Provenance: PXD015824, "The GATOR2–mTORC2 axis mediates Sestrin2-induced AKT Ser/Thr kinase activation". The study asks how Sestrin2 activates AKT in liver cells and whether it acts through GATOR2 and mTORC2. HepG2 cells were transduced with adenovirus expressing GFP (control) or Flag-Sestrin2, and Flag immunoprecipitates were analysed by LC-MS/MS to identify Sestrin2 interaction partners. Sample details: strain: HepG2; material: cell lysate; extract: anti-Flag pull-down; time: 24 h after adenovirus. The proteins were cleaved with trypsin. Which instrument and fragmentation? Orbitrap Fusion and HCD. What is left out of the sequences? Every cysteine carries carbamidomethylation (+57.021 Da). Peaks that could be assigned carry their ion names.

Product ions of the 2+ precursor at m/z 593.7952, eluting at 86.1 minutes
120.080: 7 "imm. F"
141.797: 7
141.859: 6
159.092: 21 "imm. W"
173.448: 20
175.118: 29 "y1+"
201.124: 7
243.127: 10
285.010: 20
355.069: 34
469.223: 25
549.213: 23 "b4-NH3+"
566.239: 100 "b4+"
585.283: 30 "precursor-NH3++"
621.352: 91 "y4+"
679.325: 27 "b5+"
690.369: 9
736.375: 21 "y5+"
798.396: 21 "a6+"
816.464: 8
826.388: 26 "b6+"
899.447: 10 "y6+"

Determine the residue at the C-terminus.
R, arginine.

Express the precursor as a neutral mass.
The value is 1185.576 Da, the product of (m/z − 1.00728) and 2.

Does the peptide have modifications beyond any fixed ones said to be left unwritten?
Yes, this peptide has deamidation on N4.

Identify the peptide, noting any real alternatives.
RMYN(+0.98)LFWR, confident, 99%

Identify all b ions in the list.
b4, b5 and b6.

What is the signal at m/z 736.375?
The signal at m/z 736.375 is annotated y5+: the last 5 residues (NLFWR), charge 1+.

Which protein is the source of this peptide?
Sestrin-2 (SESN2, P58004), residues 438 to 445.

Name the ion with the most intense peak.
The identity of the m/z 566.239 peak is b4+: the first 4 residues (RMYN), charge 1+.